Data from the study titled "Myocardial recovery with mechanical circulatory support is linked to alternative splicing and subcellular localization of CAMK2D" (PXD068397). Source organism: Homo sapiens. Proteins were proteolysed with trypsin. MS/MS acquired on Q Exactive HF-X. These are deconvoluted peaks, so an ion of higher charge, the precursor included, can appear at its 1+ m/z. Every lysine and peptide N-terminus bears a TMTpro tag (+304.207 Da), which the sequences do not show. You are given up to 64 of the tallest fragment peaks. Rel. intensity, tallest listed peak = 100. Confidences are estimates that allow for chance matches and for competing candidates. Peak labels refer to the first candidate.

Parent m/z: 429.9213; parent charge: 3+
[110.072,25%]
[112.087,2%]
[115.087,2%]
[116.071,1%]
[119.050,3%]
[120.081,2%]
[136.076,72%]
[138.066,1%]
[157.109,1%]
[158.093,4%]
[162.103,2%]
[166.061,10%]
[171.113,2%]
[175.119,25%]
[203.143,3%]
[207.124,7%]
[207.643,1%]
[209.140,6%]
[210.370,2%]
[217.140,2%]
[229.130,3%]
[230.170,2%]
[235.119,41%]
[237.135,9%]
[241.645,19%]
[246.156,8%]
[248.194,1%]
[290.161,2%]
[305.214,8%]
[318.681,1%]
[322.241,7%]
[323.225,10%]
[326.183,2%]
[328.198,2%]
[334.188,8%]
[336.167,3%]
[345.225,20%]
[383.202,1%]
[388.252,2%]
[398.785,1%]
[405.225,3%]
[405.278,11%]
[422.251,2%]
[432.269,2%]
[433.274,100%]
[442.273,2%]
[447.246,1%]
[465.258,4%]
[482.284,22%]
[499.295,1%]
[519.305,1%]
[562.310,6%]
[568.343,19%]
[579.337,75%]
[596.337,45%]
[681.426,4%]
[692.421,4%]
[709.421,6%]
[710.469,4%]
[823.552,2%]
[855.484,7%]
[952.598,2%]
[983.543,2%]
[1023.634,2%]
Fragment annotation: b1 = 433.274, y5 = 579.337, imm Y = 136.076, b2 = 596.337, PH internal = 235.119, y1 = 175.119, imm H = 110.072, y4 = 482.284, y3 = 345.225, a2 = 568.343, y4^2+ = 241.645, a1 = 405.278, HV internal = 237.135, PHV internal = 334.188, intact tag = 305.214, y2 = 246.156, y7 = 855.484, PH-CO internal = 207.124, HV-CO internal = 209.140, y5-NH3 = 562.310, b3 = 709.421, y6 = 692.421, y4-NH3 = 465.258, y1-NH3 = 158.093, a3 = 681.426, PHVA internal = 405.225, y2-NH3 = 229.130, y3-NH3 = 328.198, imm R-NH3 = 112.087, VA internal = 171.113, y1-H2O = 157.109
Candidate: QYLPHVAR (99%)
Molecular formula: C53[13C]7H95N15[15N]2O14 | Mass error: +0.1 ppm | Bond coverage: 7 of 7 | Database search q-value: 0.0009 | From protein: Surfeit locus protein 4 (SURF4, O15260) | Location: 23-30 | Organism: Homo sapiens